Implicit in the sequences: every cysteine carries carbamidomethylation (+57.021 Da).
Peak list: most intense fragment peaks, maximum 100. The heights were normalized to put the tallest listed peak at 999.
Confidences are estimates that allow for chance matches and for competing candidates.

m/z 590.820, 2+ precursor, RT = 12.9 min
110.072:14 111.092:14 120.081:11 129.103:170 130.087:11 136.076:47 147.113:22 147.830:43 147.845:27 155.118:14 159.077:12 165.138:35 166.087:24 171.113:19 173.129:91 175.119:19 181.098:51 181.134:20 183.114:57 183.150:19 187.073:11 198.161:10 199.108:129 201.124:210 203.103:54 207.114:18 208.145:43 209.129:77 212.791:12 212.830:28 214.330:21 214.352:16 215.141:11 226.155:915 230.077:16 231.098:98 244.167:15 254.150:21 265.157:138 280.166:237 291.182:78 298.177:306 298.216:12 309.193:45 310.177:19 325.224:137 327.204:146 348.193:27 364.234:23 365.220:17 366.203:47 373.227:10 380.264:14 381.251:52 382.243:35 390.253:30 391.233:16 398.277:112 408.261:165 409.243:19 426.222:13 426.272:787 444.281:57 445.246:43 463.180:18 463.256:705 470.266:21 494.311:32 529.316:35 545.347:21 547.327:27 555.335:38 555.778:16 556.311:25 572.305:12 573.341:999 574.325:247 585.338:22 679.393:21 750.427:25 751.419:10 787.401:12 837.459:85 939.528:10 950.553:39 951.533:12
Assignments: 147.113 (y(1)), 494.311 (y(4)), 679.393 (y(6)), 750.427 (y(7)), 837.459 (y(8)), 950.553 (y(9)), 231.098 (b(2)), 129.103 (y(1)-H2O), 130.087 (y(1)-NH3), 203.103 (a(2)), 110.072 (immonium H)
Potential peptides:
  TEISAANPHLK - 90%
Mods: none | Elemental formula: C51H85N15O17 | Monoisotopic mass: 1179.6248 Da | Share of listed intensity explained: 8% | Bonds covered: 6 of 10 | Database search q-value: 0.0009 | Organism: Danio rerio | Order not fixed by the main ion series: T1-E2, A6-N7, P8-L10

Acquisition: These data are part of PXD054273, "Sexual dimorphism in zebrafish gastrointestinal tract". Organism of origin: Danio rerio. The sample: material: gastrointestinal tract. Enzyme: trypsin. Fragment spectra were generated by HCD and measured on Q Exactive HF.